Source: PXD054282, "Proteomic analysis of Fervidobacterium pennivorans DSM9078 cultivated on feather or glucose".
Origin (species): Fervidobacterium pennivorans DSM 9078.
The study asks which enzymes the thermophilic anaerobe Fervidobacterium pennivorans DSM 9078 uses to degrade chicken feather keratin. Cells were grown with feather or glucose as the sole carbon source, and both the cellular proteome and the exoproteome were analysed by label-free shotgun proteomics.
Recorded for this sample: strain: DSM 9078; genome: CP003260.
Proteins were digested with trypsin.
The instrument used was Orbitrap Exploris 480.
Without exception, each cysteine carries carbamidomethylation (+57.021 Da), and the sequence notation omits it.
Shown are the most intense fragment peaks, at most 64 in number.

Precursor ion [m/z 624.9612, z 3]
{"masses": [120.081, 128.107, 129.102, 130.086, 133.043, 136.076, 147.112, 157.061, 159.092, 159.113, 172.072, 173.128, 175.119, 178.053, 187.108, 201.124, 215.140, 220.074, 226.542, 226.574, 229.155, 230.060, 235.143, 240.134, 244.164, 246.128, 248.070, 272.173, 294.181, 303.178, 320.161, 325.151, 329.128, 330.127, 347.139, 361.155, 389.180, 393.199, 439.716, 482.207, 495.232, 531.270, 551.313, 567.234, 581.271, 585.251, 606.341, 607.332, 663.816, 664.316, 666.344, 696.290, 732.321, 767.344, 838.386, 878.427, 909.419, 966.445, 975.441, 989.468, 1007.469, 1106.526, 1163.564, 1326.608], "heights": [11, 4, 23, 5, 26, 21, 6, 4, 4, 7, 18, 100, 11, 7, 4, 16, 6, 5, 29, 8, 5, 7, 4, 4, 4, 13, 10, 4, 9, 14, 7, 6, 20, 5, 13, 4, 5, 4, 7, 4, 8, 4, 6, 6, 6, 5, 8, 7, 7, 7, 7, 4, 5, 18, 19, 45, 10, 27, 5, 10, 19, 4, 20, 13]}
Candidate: SICSVYGVEPDDKEFK (confidence 99%)
Mods: only the fixed ones
Precursor error: +0.3 ppm
Explained intensity: 65%
Protein's organism: Fervidobacterium pennivorans
Fragment matches:
147.11	y1
294.18	y2
551.31	y4
666.34	y5
878.43	y7
439.72	y7++
1007.47	y8
1106.53	y9
1163.56	y10
1326.61	y11
663.82	y11++
201.12	b2
361.16	b3
767.34	b7
129.10	y1-H2O
130.09	y1-NH3
989.47	y8-H2O
495.23	y8-H2O++
173.13	a2
159.11	int SV-CO
187.11	int SV
220.07	int CS-CO
230.06	int CS-H2O
248.07	int CS
320.16	int VYG
329.13	int CSV-H2O
347.14	int CSV
585.25	int PDDKE
732.32	int PDDKEF
120.08	Imm-F
133.04	Imm-C(cam)
136.08	Imm-Y
664.32	y11++ 13C